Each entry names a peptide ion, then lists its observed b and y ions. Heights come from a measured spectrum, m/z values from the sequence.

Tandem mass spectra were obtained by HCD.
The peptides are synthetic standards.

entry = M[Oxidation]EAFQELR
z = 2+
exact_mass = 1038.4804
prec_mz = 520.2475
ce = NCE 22
mass/charge RA          label
175.119     0.14        y_1
277.085     0.72        b_2
288.203     0.25        y_2
346.690     0.02        y_5^2+
348.122     0.56        b_3
382.208     0.02        y_6^2+
417.246     0.29        y_3
495.191     0.13        b_4
545.304     0.45        y_4
623.249     0.06        b_5
692.373     0.81        y_5
752.292     0.07        b_6
763.410     1.00        y_6
865.376     0.04        b_7
892.452     0.13        y_7
$$$$

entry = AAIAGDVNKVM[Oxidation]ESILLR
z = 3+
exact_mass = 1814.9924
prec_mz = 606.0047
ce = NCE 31
mass/charge RA          label
143.081     0.09        b_2
175.119     0.07        y_1
256.166     0.33        b_3
288.203     0.03        y_2
327.203     0.07        b_4
401.287     0.05        y_3
514.371     0.03        y_4
552.826     0.09        y_9^2+
601.403     0.06        y_5
609.847     0.17        y_10^2+
659.382     0.17        y_11^2+
716.895     0.11        y_12^2+
730.446     0.09        y_6
745.406     0.78        y_13^2+
780.924     1.00        y_14^2+
837.466     0.12        y_15^2+
877.481     0.19        y_7
976.550     0.19        y_8
1104.645    0.04        y_9
1218.688    0.04        y_10
$$$$

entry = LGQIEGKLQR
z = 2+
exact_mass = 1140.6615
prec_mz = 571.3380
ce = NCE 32
mass/charge RA          label
171.113     0.12        b_2
175.119     0.23        y_1
299.171     0.69        b_3
301.193     0.03        y_5^2+
303.178     0.05        y_2
365.714     0.04        y_6^2+
412.255     0.08        b_4
416.262     0.16        y_3
422.256     0.12        y_7^2+
486.285     0.13        y_8^2+
514.796     0.64        y_9^2+
544.357     0.07        y_4
601.378     0.64        y_5
730.421     1.00        y_6
839.499     0.02        b_8
843.505     0.66        y_7
967.557     0.02        b_9
971.563     0.04        y_8
1028.585    0.11        y_9
$$$$

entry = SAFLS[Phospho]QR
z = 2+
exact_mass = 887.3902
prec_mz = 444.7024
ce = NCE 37
mass/charge RA          label
159.076     0.91        b_2
175.119     1.00        y_1
303.178     0.63        y_2
306.145     0.17        b_3
470.176     0.31        y_3
583.260     0.09        y_4
$$$$

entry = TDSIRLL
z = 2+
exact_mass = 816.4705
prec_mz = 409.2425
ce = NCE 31
mass/charge RA          label
132.102     0.03        y_1
217.082     0.19        b_2
245.186     0.02        y_2
304.114     0.02        b_3
401.287     0.17        y_3
514.371     0.15        y_4
573.299     0.04        b_5
601.403     1.00        y_5
716.430     0.40        y_6
$$$$

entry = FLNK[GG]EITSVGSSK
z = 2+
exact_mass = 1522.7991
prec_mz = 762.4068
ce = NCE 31
mass/charge RA          label
147.113     0.13        y_1
234.145     0.18        y_2
261.160     0.32        b_2
321.177     0.13        y_3
375.203     0.16        b_3
378.198     0.59        y_4
477.267     0.21        y_5
564.299     0.48        y_6
575.309     0.28        y_10^2+
617.341     0.14        b_4
632.331     0.61        y_11^2+
665.346     0.86        y_7
688.873     0.21        y_12^2+
746.383     0.14        b_5
778.430     0.67        y_8
859.467     0.12        b_6
907.473     1.00        y_9
960.515     0.05        b_7
1146.615    0.04        b_9
1149.611    0.35        y_10
1263.654    0.33        y_11
1376.738    0.03        y_12
$$$$

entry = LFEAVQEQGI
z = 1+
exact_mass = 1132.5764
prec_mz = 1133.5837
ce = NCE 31
mass/charge RA          label
132.102     0.07        y_1
261.160     0.52        b_2
317.182     0.25        y_3
390.202     0.77        b_3
446.225     0.09        y_4
461.239     1.00        b_4
560.308     0.42        b_5
574.283     0.24        y_5
688.366     0.20        b_6
817.409     0.20        b_7
$$$$

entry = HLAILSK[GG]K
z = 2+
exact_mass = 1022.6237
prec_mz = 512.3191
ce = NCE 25
mass/charge RA          label
147.113     0.04        y_1
251.150     0.67        b_2
322.187     0.10        b_3
389.251     0.03        y_2
435.271     0.10        b_4
443.790     0.01        y_7^2+
476.283     0.09        y_3
548.355     0.06        b_5
589.367     0.15        y_4
635.388     0.02        b_6
702.451     0.17        y_5
773.488     1.00        y_6
877.525     0.05        b_7
886.572     0.24        y_7
$$$$

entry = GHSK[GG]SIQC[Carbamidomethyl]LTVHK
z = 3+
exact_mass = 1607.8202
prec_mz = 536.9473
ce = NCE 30
mass/charge RA          label
147.113     0.31        y_1
195.088     0.63        b_2
282.120     0.09        b_3
284.172     0.45        y_2
362.690     0.09        b_6^2+
379.205     0.08        y_6^2+
383.240     0.11        y_3
426.720     0.19        b_7^2+
443.234     0.09        y_7^2+
484.288     0.52        y_4
506.735     0.08        b_8^2+
524.258     0.12        b_4
597.372     0.49        y_5
611.290     0.25        b_5
613.801     0.08        b_10^2+
707.877     0.19        y_11^2+
724.374     0.20        b_6
757.403     1.00        y_6
852.432     0.16        b_7
885.461     0.30        y_7
1085.577    0.12        y_9
$$$$

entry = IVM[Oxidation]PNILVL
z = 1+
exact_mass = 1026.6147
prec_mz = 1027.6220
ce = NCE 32
mass/charge RA          label
213.160     0.32        b_2
231.170     0.05        y_2
360.195     1.00        b_3
571.291     0.43        b_5
668.434     0.28        y_6
684.375     0.82        b_6
797.459     0.32        b_7
896.527     0.09        b_8
$$$$

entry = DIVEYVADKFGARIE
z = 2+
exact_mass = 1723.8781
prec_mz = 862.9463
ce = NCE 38
mass/charge RA          label
148.060     0.03        y_1
229.118     1.00        b_2
328.187     0.35        b_3
410.737     0.02        y_7^2+
417.246     0.03        y_3
457.229     0.28        b_4
488.283     0.04        y_4
503.769     0.05        y_9^2+
545.304     0.17        y_5
553.304     0.06        y_10^2+
620.293     0.06        b_5
634.835     0.07        y_11^2+
692.373     0.25        y_6
699.357     0.05        y_12^2+
748.891     0.02        y_13^2+
820.468     0.60        y_7
935.495     0.23        y_8
1006.532    0.54        y_9
1105.600    0.43        y_10
1268.663    0.30        y_11
1397.706    0.25        y_12
1496.774    0.09        y_13
$$$$

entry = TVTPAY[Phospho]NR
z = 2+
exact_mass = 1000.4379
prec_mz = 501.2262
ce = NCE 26
mass/charge RA          label
201.123     0.51        b_2
302.171     0.25        b_3
350.644     0.59        y_5^2+
401.168     0.77        y_6^2+
532.192     0.03        y_3
603.229     0.10        y_4
700.281     1.00        y_5
801.329     0.56        y_6
$$$$

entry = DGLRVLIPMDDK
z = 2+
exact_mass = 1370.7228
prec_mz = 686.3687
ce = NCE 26
mass/charge RA          label
147.113     0.13        y_1
262.140     0.45        y_2
377.167     0.11        y_3
442.241     0.02        b_4
508.207     0.02        y_4
541.309     0.02        b_5
605.260     0.79        y_5
628.855     1.00        y_11^2+
654.393     0.09        b_6
718.344     0.06        y_6
767.477     0.77        b_7
831.428     0.02        y_7
930.496     0.02        y_8
995.571     0.14        b_9
1110.598    0.38        b_10
1225.625    0.16        b_11
$$$$

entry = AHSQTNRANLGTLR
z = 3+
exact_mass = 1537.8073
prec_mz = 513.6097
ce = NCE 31
mass/charge RA          label
175.119     0.03        y_1
209.103     0.28        b_2
296.135     0.02        b_3
446.272     0.02        y_4
558.318     0.05        y_10^2+
559.356     0.02        y_5
622.347     0.16        y_11^2+
665.863     1.00        y_12^2+
734.392     0.02        y_13^2+
744.436     0.02        y_7
$$$$